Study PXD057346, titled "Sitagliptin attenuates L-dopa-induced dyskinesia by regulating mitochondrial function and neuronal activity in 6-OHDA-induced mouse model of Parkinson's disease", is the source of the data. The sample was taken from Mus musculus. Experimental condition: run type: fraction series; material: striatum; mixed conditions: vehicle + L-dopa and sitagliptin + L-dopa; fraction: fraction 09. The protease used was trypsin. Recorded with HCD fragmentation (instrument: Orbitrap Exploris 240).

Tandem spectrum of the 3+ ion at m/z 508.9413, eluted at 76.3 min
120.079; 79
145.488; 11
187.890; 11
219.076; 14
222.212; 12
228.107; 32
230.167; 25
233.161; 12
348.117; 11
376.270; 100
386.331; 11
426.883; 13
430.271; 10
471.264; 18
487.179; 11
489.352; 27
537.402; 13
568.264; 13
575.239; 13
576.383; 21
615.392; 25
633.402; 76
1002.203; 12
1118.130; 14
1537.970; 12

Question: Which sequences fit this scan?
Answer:
- M(+15.99)AENLGFLGSLK(+229.16) - 99%

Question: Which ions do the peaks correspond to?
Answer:
376.270: y1
120.079: imm. F
633.402: y4
489.352: y2
615.392: y4-H2O
230.167: tag ion
576.383: y3
219.076: b2
568.264: b6-CH4SO
575.239: b5
348.117: b3